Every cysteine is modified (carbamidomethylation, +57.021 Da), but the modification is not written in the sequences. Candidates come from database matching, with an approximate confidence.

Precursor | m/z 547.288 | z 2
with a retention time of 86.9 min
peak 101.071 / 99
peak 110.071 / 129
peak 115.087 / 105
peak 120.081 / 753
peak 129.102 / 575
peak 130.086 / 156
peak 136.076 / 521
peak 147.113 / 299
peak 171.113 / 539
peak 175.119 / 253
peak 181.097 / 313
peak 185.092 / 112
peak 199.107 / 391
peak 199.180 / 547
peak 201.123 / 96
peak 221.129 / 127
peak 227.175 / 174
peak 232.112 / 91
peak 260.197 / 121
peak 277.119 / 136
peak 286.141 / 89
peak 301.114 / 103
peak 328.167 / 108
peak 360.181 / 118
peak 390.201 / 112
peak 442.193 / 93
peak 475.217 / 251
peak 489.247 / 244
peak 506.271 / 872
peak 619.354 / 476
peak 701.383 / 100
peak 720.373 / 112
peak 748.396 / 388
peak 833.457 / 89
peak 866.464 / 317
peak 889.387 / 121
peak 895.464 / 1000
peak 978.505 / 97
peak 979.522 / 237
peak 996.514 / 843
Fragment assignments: 120.08 = imm. F; 136.08 = imm. Y; 171.11 = a2; 175.12 = y1; 181.10 = b2-H2O; 199.11 = b2; 277.12 = int. FE; 328.17 = b3-H2O; 390.20 = int. FEI; 475.22 = b4; 489.25 = y4-NH3; 506.27 = y4; 619.35 = y5; 748.40 = y6; 895.46 = y7; 978.51 = y8-H2O; 996.51 = y8
Match: PTFEIPYAR
Reliability: 99%
PTMs: none; Share of listed intensity explained: 65%; Bonds covered: 6 of 8; Measured neutral mass: 1092.561 Da; Residues whose order the peaks leave open: P6-A8

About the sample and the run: Cleavage enzyme: trypsin. Fragmentation: HCD.